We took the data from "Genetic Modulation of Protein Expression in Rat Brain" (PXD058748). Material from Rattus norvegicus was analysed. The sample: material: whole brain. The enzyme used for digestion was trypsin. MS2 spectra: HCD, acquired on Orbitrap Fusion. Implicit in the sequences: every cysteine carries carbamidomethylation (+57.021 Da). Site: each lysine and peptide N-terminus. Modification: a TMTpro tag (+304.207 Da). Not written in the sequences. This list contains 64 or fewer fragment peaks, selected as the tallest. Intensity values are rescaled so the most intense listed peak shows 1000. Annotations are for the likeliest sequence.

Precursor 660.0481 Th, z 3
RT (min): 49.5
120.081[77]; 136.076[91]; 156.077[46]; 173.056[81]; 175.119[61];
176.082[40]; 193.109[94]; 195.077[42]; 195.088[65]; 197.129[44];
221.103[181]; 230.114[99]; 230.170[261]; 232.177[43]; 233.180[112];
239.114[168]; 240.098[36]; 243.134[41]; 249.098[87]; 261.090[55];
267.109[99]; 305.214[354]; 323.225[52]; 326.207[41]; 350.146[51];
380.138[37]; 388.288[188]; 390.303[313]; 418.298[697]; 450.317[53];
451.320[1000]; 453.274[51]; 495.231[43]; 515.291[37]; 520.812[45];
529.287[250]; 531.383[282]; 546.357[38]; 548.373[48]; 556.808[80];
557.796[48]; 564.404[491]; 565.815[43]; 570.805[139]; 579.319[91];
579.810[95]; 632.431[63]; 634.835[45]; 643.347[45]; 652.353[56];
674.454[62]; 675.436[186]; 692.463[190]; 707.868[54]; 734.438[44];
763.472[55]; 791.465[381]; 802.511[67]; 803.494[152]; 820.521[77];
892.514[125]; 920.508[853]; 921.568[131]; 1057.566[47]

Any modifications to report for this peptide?
Modifications to report: none.

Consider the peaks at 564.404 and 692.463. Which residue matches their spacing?
The match is glutamine (Q): gap 128.059, residue mass 128.059.

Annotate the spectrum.
451.320 y1 +K
564.404 y2 +L
692.463 y3 +Q
820.521 y4 +Q
921.568 y5 +T
418.298 b1 +I
531.383 b2 +L
791.465 b4 +EM
920.508 b5 +E
1057.566 b6 +H
529.287 b6++
579.810 b7++ +T
707.868 b9++ +QQ
674.454 y3-H2O
675.436 y3-NH3
802.511 y4-H2O
803.494 y4-NH3
520.812 y6-H2O++
570.805 b7-H2O++
634.835 b8-H2O++
390.303 a1
632.431 a3
763.472 a4
892.514 a5
221.103 int. HT-H2O
230.114 int. TQ
239.114 int. HT
243.134 int. LE
249.098 int. EH-H2O
261.090 int. EM
267.109 int. EH
495.231 int. HTQQ
305.214 whole tag

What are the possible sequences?
#1 ILEMEHTQQLK (confidence 99%)

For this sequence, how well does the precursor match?
Theoretical m/z = 660.0478, thus error = +0.5 ppm.

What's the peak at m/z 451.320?
The signal at m/z 451.320 is annotated y1: the last residue (K), charge 1+.

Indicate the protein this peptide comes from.
Dysbindin (Dtnbp1, Q5M834), residues 181 to 191.